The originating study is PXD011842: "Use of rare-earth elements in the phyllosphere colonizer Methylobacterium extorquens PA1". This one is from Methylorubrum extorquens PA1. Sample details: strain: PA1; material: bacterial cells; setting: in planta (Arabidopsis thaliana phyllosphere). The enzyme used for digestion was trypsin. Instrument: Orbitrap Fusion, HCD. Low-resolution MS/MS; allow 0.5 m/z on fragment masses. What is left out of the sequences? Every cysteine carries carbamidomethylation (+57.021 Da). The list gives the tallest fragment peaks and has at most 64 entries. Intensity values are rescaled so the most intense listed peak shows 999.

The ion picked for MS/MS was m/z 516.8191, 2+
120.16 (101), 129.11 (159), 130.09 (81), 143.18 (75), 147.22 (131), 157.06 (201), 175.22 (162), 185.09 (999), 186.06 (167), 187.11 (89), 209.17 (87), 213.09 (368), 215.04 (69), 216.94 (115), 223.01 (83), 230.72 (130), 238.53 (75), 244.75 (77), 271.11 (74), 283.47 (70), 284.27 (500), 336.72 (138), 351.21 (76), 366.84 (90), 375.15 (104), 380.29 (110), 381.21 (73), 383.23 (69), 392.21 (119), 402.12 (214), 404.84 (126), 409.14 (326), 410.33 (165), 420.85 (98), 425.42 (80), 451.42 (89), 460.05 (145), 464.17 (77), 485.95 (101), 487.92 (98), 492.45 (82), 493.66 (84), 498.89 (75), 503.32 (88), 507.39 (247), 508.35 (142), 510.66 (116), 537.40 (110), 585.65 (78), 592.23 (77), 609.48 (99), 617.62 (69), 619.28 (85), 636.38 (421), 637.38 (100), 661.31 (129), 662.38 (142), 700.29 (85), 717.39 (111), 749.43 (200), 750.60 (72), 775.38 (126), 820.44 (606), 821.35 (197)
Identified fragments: y1 +R = 175.22 | y3 +PH = 409.14 | y4 +Q = 537.40 | y5 +V = 636.38 | y6 +I = 749.43 | y7 +A = 820.44 | b2 +VI = 213.09 | b3 +A = 284.27 | y1-H2O = 157.06 | y3-NH3 = 392.21 | y5-NH3 = 619.28 | a2 = 185.09 | y5 iso1 = 637.38 | y6 iso1 = 750.60 | y7 iso1 = 821.35
Candidate sequences:
1) VIAIVQPHR (0.99)
Monoisotopic mass: 1031.6240 Da | Mass error: -0.3 ppm | Intensity explained: 46% | Bond coverage: 6 of 8 | From protein: UDP-N-acetylmuramate--L-alanine ligase (murC, A9VWV4) | Measured neutral mass: 1031.624 Da